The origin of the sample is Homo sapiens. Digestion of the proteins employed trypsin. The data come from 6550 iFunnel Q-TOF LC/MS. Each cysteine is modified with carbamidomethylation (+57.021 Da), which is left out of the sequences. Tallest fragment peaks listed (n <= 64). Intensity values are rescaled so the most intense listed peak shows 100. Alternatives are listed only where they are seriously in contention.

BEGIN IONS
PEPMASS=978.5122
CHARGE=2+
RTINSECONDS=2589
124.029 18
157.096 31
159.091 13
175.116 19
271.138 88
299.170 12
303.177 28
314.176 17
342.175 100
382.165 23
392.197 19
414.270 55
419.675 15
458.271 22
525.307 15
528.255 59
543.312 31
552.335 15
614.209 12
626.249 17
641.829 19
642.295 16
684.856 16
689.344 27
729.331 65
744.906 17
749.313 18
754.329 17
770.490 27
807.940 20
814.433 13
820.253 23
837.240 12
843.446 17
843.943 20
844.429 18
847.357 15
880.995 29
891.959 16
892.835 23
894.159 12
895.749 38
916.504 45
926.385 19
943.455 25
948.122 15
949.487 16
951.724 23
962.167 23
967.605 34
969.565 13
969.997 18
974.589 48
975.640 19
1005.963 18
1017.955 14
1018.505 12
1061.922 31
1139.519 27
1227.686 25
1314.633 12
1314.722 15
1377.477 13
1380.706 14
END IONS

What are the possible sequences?
(carb)-INAWNSPTLPIYEPGLK
Chance of being right: 90%

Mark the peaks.
b1	157.096
imm(W)	159.091
b2	271.138
a3	314.176
b3	342.175
y4	414.270
y5-18	525.307
b4	528.255
y5	543.312
b5	642.295
y6-17	689.344
b6	729.331
y14^2	807.940
y15^2	843.446
y15^2 iso1	843.943
y16-17^2	891.959
y8	916.504
p-17^2	969.997
y11	1227.686
y12	1314.722

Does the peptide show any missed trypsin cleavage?
It has none.